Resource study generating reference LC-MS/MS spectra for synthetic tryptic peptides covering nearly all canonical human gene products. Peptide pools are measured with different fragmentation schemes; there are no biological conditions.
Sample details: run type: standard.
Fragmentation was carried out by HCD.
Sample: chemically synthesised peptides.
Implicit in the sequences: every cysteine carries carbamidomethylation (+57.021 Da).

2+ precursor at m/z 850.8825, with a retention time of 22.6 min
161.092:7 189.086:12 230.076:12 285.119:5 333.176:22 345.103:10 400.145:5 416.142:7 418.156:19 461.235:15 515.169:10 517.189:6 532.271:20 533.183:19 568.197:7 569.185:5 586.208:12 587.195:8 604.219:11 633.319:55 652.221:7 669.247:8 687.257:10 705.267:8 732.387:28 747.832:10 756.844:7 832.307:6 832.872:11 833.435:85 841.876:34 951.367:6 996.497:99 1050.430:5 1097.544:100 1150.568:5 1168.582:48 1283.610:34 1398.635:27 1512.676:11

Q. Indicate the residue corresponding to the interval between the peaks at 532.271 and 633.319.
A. The spacing comes out at 101.048. That corresponds to threonine (T), residue mass 101.048.

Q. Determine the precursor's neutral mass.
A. 1699.750 Da = 2 × (m/z − 1.00728).

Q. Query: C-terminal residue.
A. K = lysine.

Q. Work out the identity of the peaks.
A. y3 = 333.176, y4 = 461.235, y5 = 532.271, y6 = 633.319, y7 = 732.387, y8 = 833.435, y9 = 996.497, y10 = 1097.544, y11 = 1168.582, y12 = 1283.610, y13 = 1398.635, y14 = 1512.676, y14++ = 756.844, b2 = 189.086, b4 = 418.156, b5 = 533.183, b6 = 604.219, b7 = 705.267, y11-H2O = 1150.568, y14-H2O++ = 747.832, b3-H2O = 285.119, b4-H2O = 400.145, b5-H2O = 515.169, b6-H2O = 586.208, b6-NH3 = 587.195, b7-H2O = 687.257, b9-H2O = 951.367, b10-H2O = 1050.430, a2 = 161.092, precursor-H2O++ = 841.876, int(ND) = 230.076, int(NDD) = 345.103, int(NDDA) = 416.142

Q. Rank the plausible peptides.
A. STNDDATYTVTAQGEK (prob. 99%)